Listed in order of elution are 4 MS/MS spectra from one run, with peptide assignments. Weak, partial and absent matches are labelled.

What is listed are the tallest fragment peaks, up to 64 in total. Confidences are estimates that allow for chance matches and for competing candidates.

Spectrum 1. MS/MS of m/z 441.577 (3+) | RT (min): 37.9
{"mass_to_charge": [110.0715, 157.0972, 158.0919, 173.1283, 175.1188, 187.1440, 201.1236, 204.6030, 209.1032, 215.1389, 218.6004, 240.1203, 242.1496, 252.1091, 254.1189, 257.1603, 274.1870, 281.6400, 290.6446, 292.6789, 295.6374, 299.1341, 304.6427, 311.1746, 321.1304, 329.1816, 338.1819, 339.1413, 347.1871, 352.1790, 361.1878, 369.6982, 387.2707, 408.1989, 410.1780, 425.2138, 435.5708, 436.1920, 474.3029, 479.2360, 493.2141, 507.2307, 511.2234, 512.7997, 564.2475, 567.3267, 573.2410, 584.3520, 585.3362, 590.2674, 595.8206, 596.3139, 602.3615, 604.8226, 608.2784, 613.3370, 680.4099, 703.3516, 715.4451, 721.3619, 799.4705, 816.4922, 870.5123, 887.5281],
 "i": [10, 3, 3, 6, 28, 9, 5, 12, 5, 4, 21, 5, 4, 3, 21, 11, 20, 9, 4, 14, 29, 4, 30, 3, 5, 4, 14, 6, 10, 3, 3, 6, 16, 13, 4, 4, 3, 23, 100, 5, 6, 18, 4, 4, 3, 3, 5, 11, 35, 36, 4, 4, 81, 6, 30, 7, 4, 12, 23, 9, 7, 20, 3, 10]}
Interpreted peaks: 175.1188 -> y1 +R; 274.1870 -> y2 +V; 387.2707 -> y3 +I; 474.3029 -> y4 +S; 602.3615 -> y5 +Q; 715.4451 -> y6 +I; 816.4922 -> y7 +T; 887.5281 -> y8 +A; 512.7997 -> y9(2+) +H; 613.3370 -> y11(2+) +SN; 299.1341 -> b3 +PSN; 436.1920 -> b4 +H; 218.6004 -> b4(2+); 507.2307 -> b5 +A; 254.1189 -> b5(2+); 608.2784 -> b6 +T; 304.6427 -> b6(2+); 721.3619 -> b7 +I; 361.1878 -> b7(2+); 425.2138 -> b8(2+) +Q; 158.0919 -> y1-NH3; 257.1603 -> y2-NH3; 584.3520 -> y5-H2O; 585.3362 -> y5-NH3; 292.6789 -> y5-H2O(2+); 799.4705 -> y7-NH3; 604.8226 -> y11-NH3(2+); 590.2674 -> b6-H2O; 295.6374 -> b6-H2O(2+); 703.3516 -> b7-H2O; 352.1790 -> b7-H2O(2+); 157.0972 -> a2; 408.1989 -> a4; 479.2360 -> a5; 435.5708 -> parent-H2O(3+); 173.1283 -> SI-CO internal; 187.1440 -> TI-CO internal; 201.1236 -> SI internal; 209.1032 -> HA internal; 215.1389 -> TI internal; 242.1496 -> IQ internal; 252.1091 -> NH internal; 321.1304 -> SNH-H2O internal; 329.1816 -> IQS internal; 339.1413 -> SNH internal; 410.1780 -> SNHA internal; 110.0715 -> imm(H)
Putative peptide: PSNHATIQSIVR (0.99)
Elemental formula: C56H95N19O18

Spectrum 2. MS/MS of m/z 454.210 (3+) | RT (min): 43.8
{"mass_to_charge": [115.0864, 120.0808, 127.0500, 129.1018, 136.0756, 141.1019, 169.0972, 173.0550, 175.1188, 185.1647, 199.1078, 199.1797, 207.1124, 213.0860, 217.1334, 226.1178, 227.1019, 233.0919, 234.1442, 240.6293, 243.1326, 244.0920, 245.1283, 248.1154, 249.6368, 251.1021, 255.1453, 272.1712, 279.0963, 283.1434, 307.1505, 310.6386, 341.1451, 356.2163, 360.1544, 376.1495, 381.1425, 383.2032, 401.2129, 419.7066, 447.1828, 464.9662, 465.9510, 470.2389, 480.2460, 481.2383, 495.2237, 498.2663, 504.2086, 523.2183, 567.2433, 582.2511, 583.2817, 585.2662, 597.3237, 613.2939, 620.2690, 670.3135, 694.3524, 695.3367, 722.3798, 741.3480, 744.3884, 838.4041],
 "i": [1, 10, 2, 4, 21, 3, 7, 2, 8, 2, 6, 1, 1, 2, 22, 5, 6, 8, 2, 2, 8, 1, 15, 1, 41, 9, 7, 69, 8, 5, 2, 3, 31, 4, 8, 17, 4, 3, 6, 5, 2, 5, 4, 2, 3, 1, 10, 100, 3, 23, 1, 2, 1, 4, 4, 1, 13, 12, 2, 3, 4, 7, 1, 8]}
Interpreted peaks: 175.1188 -> y1 +R; 272.1712 -> y2 +P; 401.2129 -> y3 +E; 498.2663 -> y4 +P; 249.6368 -> y4(2+); 613.2939 -> y5 +D; 307.1505 -> y5(2+); 670.3135 -> y6 +G; 741.3480 -> y7 +A; 838.4041 -> y8 +P; 419.7066 -> y8(2+); 279.0963 -> b2 +YD; 376.1495 -> b3 +P; 523.2183 -> b4 +F; 620.2690 -> b5 +P; 255.1453 -> y2-NH3; 383.2032 -> y3-H2O; 481.2383 -> y4-NH3; 240.6293 -> y4-H2O(2+); 251.1021 -> a2; 495.2237 -> a4; 141.1019 -> PA-CO internal; 169.0972 -> PA internal; 173.0550 -> GD internal; 199.1078 -> PE-CO internal; 213.0860 -> DP internal; 217.1334 -> PF-CO internal; 226.1178 -> PAG internal; 227.1019 -> PE internal; 244.0920 -> AGD internal; 245.1283 -> PF internal; 341.1451 -> PAGD internal; 360.1544 -> DPF internal; 470.2389 -> PFPAG internal; 567.2433 -> PAGDPE internal; 585.2662 -> PFPAGD internal; 120.0808 -> imm(F); 136.0756 -> imm(Y)
Putative peptide: YDPFPAGDPEPR (0.99)
Elemental formula: C62H85N15O20 | Protein match: Growth/differentiation factor 10 (GDF10, P55107) | Taxon: Homo sapiens

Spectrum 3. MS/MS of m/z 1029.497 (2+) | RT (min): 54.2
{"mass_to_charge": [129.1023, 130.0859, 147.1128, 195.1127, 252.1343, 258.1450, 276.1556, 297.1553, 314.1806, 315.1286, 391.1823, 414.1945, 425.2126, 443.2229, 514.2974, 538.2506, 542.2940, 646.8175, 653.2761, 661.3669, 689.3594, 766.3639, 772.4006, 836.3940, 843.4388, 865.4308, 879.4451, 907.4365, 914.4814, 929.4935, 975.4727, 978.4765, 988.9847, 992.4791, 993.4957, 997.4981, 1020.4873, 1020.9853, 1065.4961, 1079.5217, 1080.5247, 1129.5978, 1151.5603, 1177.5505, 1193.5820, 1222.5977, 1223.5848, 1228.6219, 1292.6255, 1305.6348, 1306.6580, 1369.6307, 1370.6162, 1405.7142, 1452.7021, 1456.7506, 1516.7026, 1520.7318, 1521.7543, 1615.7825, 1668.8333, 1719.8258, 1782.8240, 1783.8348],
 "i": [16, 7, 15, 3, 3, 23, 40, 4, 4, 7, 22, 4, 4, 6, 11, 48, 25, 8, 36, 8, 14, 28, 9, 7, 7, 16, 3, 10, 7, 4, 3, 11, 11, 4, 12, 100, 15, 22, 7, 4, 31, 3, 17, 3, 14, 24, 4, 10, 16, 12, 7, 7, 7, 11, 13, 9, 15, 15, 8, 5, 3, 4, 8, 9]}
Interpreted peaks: 147.1128 -> y1 +K; 276.1556 -> y2 +E; 391.1823 -> y3 +D; 538.2506 -> y4 +F; 653.2761 -> y5 +D; 766.3639 -> y6 +L; 865.4308 -> y7 +V; 993.4957 -> y8 +Q; 1080.5247 -> y9 +S; 1151.5603 -> y10 +A; 1222.5977 -> y11 +A; 1369.6307 -> y12 +M(ox); 1516.7026 -> y13 +F; 1615.7825 -> y14 +V; 314.1806 -> b3 +KGQ; 443.2229 -> b4 +E; 542.2940 -> b5 +V; 689.3594 -> b6 +F; 836.3940 -> b7 +M(ox); 907.4365 -> b8 +A; 978.4765 -> b9 +A; 1065.4961 -> b10 +S; 1193.5820 -> b11 +Q; 1292.6255 -> b12 +V; 646.8175 -> b12(2+); 1405.7142 -> b13 +L; 1520.7318 -> b14 +D; 1782.8240 -> b16 +FD; 129.1023 -> y1-H2O; 130.0859 -> y1-NH3; 258.1450 -> y2-H2O; 975.4727 -> y8-H2O; 1305.6348 -> y12-CH4SO; 1452.7021 -> y13-CH4SO; 297.1553 -> b3-NH3; 425.2126 -> b4-H2O; 772.4006 -> b7-CH4SO; 843.4388 -> b8-CH4SO; 1456.7506 -> b14-CH4SO; 514.2974 -> a5; 661.3669 -> a6; 879.4451 -> a8; 997.4981 -> parent-CH4SO(2+); 1020.4873 -> parent-H2O(2+); 1020.9853 -> parent-NH3(2+); 315.1286 -> GQE internal; 1783.8348 -> b16+i
Putative peptide: KGQEVFM(ox)AASQVLDFDEK (0.99)
Elemental formula: C90H140N22O31S | Protein match: Growth/differentiation factor 10 (GDF10, P55107) | Taxon: Homo sapiens

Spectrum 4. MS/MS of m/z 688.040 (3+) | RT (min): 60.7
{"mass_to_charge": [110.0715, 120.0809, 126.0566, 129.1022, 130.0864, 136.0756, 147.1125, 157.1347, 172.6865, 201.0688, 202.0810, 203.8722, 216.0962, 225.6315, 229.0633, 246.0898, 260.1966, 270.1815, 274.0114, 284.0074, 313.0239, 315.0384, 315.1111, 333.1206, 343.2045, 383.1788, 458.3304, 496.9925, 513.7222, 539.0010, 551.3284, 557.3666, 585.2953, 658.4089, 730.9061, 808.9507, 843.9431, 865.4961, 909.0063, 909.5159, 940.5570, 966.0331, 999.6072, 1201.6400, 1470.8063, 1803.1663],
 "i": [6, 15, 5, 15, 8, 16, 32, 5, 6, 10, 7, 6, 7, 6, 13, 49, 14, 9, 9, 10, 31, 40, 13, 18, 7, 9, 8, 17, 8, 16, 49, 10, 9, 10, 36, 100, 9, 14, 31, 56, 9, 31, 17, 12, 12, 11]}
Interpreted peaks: 147.1125 -> y1 +K; 260.1966 -> y2 +L; 458.3304 -> y4 +VV; 730.9061 -> y12(2+); 808.9507 -> y14(2+) +GV; 865.4961 -> y15(2+) +L; 909.0063 -> y16(2+) +S; 966.0331 -> y17(2+) +N; 246.0898 -> b2 +MN; 333.1206 -> b3 +S; 129.1022 -> y1-H2O; 130.0864 -> y1-NH3; 229.0633 -> b2-NH3; 315.1111 -> b3-H2O; 202.0810 -> NS internal; 270.1815 -> LGV internal; 120.0809 -> imm(F); 909.5159 -> y16(2+)+i
Putative peptide: MNSLGVLFLDENRN(deam)VVLK (0.70); else MNSLGVLFLDEN(deam)RNVVLK (0.20)
The site of the modification is ambiguous.
Protein match: Growth/differentiation factor 10 (GDF10, P55107) | Taxon: Homo sapiens

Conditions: The sample analysed here came from Homo sapiens. Protease used: trypsin. Tandem mass spectra were obtained by HCD.